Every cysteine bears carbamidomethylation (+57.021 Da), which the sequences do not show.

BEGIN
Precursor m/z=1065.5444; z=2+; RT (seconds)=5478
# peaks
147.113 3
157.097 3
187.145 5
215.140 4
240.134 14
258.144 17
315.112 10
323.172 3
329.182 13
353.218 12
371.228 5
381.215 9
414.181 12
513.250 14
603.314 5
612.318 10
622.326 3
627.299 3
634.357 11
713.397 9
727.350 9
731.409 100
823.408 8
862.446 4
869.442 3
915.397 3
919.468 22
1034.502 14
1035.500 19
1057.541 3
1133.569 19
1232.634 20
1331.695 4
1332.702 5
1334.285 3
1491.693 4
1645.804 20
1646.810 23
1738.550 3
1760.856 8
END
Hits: {"(+43.01)-ITINPGCVVVDGMPPGVSFK": 0.99}
Modifications: carbamylation on the N-terminus; Elemental formula: C94H152N24O28S2; Theoretical neutral mass: 2129.0649 Da; Error: +4.4 ppm; Observed mass: 2129.074 Da
Peak labels:
| m/z | ion |
|---|---|
| 147.113 | y1 +K |
| 381.215 | y3 +SF |
| 634.357 | y6 +PGV |
| 731.409 | y7 +P |
| 862.446 | y8 +M |
| 919.468 | y9 +G |
| 1034.502 | y10 +D |
| 1133.569 | y11 +V |
| 1232.634 | y12 +V |
| 1331.695 | y13 +V |
| 1645.804 | y16 +PGC |
| 823.408 | y16^2+ |
| 157.097 | b1 +(+43.01)-I |
| 258.144 | b2 +T |
| 371.228 | b3 +I |
| 713.397 | y7-H2O |
| 240.134 | b2-H2O |
| 353.218 | b3-H2O |
| 622.326 | b6-NH3 |
| 187.145 | TI-CO internal |
| 215.140 | TI internal |
| 315.112 | PGC internal |
| 329.182 | TIN internal |
| 414.181 | PGCV internal |
| 513.250 | PGCVV internal |
| 612.318 | PGCVVV internal |
| 1332.702 | y13 isotope |
| 1646.810 | y16 isotope |

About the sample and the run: Taxon: Homo sapiens. Recorded for this sample: strain: U2OS; treatment: untreated; time: 0 h; extract: His10-SUMO-2 conjugate purification (denaturing). For digestion, trypsin was used. Fragmentation: HCD.